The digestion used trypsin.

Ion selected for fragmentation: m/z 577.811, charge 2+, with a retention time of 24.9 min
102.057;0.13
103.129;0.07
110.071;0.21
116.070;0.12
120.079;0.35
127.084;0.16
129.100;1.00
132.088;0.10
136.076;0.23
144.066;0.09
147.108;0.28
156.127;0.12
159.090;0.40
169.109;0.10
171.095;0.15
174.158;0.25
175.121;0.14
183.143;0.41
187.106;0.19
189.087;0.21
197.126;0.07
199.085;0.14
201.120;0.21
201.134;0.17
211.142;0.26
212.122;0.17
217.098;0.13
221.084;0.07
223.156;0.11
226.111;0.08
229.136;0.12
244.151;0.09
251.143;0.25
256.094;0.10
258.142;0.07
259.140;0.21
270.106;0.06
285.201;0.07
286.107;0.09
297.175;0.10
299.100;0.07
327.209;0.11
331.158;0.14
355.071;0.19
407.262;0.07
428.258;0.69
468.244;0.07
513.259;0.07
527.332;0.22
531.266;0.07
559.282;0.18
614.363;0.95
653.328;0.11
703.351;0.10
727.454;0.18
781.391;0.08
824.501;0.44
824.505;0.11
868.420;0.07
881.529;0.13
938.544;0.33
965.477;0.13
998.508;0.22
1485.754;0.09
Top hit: DTGGPISVPVGR
Match confidence: 99%
Also possible: n/a
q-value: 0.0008
Matched peaks:
102.057;0.13 (n/a)
103.129;0.07 (n/a)
110.071;0.21 (n/a)
116.070;0.12 (n/a)
120.079;0.35 (n/a)
127.084;0.16 (n/a)
129.100;1.00 (n/a)
132.088;0.10 (n/a)
136.076;0.23 (n/a)
144.066;0.09 (n/a)
147.108;0.28 (n/a)
156.127;0.12 (n/a)
159.090;0.40 (n/a)
169.109;0.10 (n/a)
171.095;0.15 (n/a)
174.158;0.25 (n/a)
175.121;0.14 (y1)
183.143;0.41 (n/a)
187.106;0.19 (n/a)
189.087;0.21 (a2)
197.126;0.07 (n/a)
199.085;0.14 (n/a)
201.120;0.21 (n/a)
201.134;0.17 (n/a)
211.142;0.26 (n/a)
212.122;0.17 (n/a)
217.098;0.13 (n/a)
221.084;0.07 (n/a)
223.156;0.11 (n/a)
226.111;0.08 (n/a)
229.136;0.12 (n/a)
244.151;0.09 (n/a)
251.143;0.25 (n/a)
256.094;0.10 (b3-H2O)
258.142;0.07 (n/a)
259.140;0.21 (n/a)
270.106;0.06 (n/a)
285.201;0.07 (n/a)
286.107;0.09 (n/a)
297.175;0.10 (n/a)
299.100;0.07 (n/a)
327.209;0.11 (n/a)
331.158;0.14 (n/a)
355.071;0.19 (n/a)
407.262;0.07 (n/a)
428.258;0.69 (y4)
468.244;0.07 (n/a)
513.259;0.07 (n/a)
527.332;0.22 (y5)
531.266;0.07 (n/a)
559.282;0.18 (n/a)
614.363;0.95 (y6)
653.328;0.11 (n/a)
703.351;0.10 (n/a)
727.454;0.18 (y7)
781.391;0.08 (n/a)
824.501;0.44 (y8)
824.505;0.11 (n/a)
868.420;0.07 (n/a)
881.529;0.13 (y9)
938.544;0.33 (y10)
965.477;0.13 (n/a)
998.508;0.22 (n/a)
1485.754;0.09 (n/a)